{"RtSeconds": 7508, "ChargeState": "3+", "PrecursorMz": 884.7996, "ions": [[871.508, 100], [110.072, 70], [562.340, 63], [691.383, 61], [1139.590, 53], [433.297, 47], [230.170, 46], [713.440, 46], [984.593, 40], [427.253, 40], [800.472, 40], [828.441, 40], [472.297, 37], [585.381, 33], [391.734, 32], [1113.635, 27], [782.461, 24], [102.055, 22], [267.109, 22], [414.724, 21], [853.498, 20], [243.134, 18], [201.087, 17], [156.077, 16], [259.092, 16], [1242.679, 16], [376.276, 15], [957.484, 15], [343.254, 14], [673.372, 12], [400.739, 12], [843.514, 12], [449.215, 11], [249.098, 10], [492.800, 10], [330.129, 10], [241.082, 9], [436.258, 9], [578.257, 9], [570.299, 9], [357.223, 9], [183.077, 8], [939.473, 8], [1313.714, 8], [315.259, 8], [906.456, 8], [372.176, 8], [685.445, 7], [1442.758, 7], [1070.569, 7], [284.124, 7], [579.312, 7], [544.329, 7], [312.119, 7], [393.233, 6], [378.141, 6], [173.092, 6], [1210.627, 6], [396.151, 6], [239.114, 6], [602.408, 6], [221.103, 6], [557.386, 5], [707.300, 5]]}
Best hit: [TMT6plex]-LELQSALEEAEAS[Dehydrated]LEHEEGK[TMT6plex] [90%]
Molecular formula: C109[13C]8H188N26[15N]2O41
Bond coverage: 19 of 19
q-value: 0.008
Precursor neutral mass: 2651.377 Da
Matched peaks:
b6 871.508
Imm-H 110.072
y3 562.340
y4 691.383
y8 1139.590
y2 433.297
tag ion 230.170
b4 713.440
b7 984.593
b5 800.472
y5 828.441
b2 472.297
b3 585.381
b8 1113.635
b5-H2O 782.461
Imm-E 102.055
int EH 267.109
y5++ 414.724
b6-H2O 853.498
int EL 243.134
int EA 201.087
int EE 259.092
b9 1242.679
y1 376.276
y6 957.484
b1 343.254
y4-H2O 673.372
a6 843.514
int S[Dehydrated]LEH 449.215
int EH-H2O 249.098
int EEA 330.129
int EE-H2O 241.082
y8++ 570.299
int EA-H2O 183.077
y6-H2O 939.473
b10 1313.714
a1 315.259
int LEE 372.176
a4 685.445
b11 1442.758
y7 1070.569
y3-H2O 544.329
int EEA-H2O 312.119
int EHE-H2O 378.141
int EA-CO 173.092
y9 1210.627
int EHE 396.151
int EH-CO 239.114
a3 557.386

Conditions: The sample was sourced from Mus musculus. Hearts lysed with or without subcellular fractionation, reduced (TCEP), alkylated (CAM), methanol/chloroform precipitated, trypsin digested, TMT 10-plex labelled (adult) or label-free (e9.5), StageTip or high-pH reversed-phase fractionated into 10 fractions, LC-MS/MS on Q Exactive HF. The sample was digested using trypsin. Instrument and fragmentation method: Q Exactive HF, HCD.